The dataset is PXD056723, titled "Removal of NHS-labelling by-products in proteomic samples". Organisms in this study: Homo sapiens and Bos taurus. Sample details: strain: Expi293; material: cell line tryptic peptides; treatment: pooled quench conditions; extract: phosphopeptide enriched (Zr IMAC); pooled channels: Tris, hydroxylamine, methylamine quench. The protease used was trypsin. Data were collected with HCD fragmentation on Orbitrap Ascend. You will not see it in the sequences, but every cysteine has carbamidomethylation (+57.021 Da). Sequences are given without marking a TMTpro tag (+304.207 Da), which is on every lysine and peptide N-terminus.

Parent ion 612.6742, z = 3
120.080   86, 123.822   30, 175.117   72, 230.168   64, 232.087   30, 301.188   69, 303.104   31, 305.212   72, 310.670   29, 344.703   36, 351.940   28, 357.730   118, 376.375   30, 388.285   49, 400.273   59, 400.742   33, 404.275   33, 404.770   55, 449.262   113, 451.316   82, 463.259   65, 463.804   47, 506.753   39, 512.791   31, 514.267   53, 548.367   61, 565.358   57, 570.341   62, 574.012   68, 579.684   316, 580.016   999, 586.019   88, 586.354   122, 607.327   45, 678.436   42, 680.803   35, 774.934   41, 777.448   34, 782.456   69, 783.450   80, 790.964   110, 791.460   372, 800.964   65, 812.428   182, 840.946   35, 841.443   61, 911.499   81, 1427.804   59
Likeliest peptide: RAS[Phospho]LLVGGLAGPGGAR
Conf.: probable, 90%
Alternative assignments: none in contention
Modifications: phosphorylation on S3
Elemental formula: C70[13C]7H136N23[15N]2O24P
Monoisotopic mass: 1835.0103 Da
Share of listed intensity explained: 42%
Source protein: Delphilin (GRID2IP, A4D2P6)
Precursor neutral mass: 1835.001 Da
Residues whose order the peaks leave open: R1-L4, G7-A10, G11-A15
Labelled peaks: [(175.12, "y1"), (301.19, "b3-H3PO4(2+)"), (305.21, "cleaved tag"), (357.73, "b4-H3PO4(2+)"), (463.26, "b5(2+)"), (463.80, "b6-H3PO4(2+)"), (512.79, "b6(2+)"), (514.27, "y6"), (580.02, "prec-H3PO4(3+)"), (782.46, "b15-H3PO4(2+)"), (812.43, "b4"), (911.50, "y11")]